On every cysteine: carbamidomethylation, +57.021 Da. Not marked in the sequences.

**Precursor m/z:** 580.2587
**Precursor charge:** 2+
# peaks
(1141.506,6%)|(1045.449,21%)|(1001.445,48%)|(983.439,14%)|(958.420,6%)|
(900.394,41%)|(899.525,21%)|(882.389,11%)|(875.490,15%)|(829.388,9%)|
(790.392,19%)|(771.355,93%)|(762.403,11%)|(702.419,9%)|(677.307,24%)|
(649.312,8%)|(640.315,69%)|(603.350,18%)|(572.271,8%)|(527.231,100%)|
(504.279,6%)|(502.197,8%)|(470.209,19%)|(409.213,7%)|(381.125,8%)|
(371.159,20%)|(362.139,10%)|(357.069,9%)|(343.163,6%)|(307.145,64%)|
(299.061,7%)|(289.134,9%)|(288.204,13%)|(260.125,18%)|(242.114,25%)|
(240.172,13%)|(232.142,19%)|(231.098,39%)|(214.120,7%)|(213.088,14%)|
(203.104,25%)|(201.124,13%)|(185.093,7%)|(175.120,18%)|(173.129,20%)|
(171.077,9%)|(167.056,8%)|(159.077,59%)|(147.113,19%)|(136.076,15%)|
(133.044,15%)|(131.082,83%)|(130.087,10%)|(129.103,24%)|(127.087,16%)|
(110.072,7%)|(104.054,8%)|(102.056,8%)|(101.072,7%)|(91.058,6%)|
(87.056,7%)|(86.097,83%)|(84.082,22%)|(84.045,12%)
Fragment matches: 147.113 -> y(1); 307.145 -> y(2); 470.209 -> y(3); 527.231 -> y(4); 640.315 -> y(5); 771.355 -> y(6); 900.394 -> y(7); 1001.445 -> y(8); 159.077 -> b(2); 260.125 -> b(3); 129.103 -> y(1)-18; 130.087 -> y(1)-17; 289.134 -> y(2)-18; 882.389 -> y(7)-18; 983.439 -> y(8)-18; 242.114 -> b(3)-18; 371.159 -> b(4)-18; 502.197 -> b(5)-18; 131.082 -> a(2); 203.104 -> int TE-28; 213.088 -> int TE-18; 231.098 -> int TE; 362.139 -> int TEM; 381.125 -> int GYC; 84.045 -> imm E-18; 84.082 -> imm K-17; 86.097 -> imm L/I; 102.056 -> imm E; 104.054 -> imm M; 133.044 -> imm C(cam); 136.076 -> imm Y
Possible identities:
1. SATEMLGYCK (99%)
Mods: only the fixed ones
Explained intensity: 72%
Backbone bonds with an ion: 8 of 9
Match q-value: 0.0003
Residues whose order the peaks leave open: S1-A2

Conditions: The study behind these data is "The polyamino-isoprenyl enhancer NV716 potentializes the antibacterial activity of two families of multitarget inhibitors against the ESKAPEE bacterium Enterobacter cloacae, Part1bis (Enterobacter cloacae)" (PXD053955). The biological source of the sample is Enterobacter cloacae. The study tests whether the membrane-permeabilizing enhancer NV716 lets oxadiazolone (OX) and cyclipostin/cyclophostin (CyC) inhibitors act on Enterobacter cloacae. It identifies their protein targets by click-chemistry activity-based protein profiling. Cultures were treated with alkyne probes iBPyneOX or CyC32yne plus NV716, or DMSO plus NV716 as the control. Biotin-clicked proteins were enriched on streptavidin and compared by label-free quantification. Conditions of this sample: strain: ATCC 23355; material: cell lysate; extract: streptavidin enrichment of click-labelled proteins. Digestion of the proteins employed trypsin. Instrument for these spectra: Q Exactive Plus. Fragment m/z values are singly charged equivalents where a charge could be assigned, and as recorded otherwise.